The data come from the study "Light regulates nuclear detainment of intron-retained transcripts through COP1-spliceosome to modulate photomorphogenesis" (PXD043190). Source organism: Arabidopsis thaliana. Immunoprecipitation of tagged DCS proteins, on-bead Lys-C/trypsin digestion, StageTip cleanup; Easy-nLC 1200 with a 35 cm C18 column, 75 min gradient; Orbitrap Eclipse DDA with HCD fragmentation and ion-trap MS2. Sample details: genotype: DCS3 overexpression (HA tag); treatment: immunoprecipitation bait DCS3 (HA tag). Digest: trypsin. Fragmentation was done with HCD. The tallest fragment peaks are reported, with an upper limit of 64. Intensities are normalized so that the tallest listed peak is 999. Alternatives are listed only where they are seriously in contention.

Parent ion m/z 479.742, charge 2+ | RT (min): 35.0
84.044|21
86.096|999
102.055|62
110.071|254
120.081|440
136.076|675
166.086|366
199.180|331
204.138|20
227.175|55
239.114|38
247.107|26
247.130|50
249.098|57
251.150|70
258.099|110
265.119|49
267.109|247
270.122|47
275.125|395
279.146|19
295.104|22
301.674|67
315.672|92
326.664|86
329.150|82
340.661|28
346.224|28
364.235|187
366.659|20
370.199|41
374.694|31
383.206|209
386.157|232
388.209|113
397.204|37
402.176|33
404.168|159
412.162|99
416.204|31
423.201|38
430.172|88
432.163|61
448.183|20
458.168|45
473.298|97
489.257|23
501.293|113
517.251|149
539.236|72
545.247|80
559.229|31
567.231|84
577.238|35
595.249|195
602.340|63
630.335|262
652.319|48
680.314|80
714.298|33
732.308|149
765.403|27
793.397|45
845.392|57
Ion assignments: 166.09 (y1 +F), 329.15 (y2 +Y), 595.25 (y4 +HE), 732.31 (y5 +H), 366.66 (y5^2), 845.39 (y6 +L), 423.20 (y6^2), 227.18 (b2 +IL), 364.24 (b3 +H), 501.29 (b4 +H), 251.15 (b4^2), 630.34 (b5 +E), 315.67 (b5^2), 793.40 (b6 +Y), 397.20 (b6^2), 577.24 (y4-H2O), 714.30 (y5-H2O), 346.22 (b3-H2O), 199.18 (a2), 473.30 (a4), 602.34 (a5), 765.40 (a6), 239.11 (internal HE-CO), 247.13 (internal HH-CO), 249.10 (internal HE-H2O), 267.11 (internal HE), 275.13 (internal HH), 386.16 (internal HHE-H2O), 388.21 (internal LHH), 404.17 (internal HHE), 412.16 (internal HEY-H2O), 430.17 (internal HEY), 517.25 (internal LHHE), 567.23 (internal HHEY), 84.04 (immonium E-H2O), 86.10 (immonium L/I), 102.06 (immonium E), 110.07 (immonium H), 120.08 (immonium F), 136.08 (immonium Y)
Candidate: ILHHEYF
Certainty: very strong
Other candidates: -
Chemical formula: C47H63N11O11; Intensity explained: 84%; Bonds covered: 6 of 6; Measured neutral mass: 957.469 Da; Residues whose order the peaks leave open: none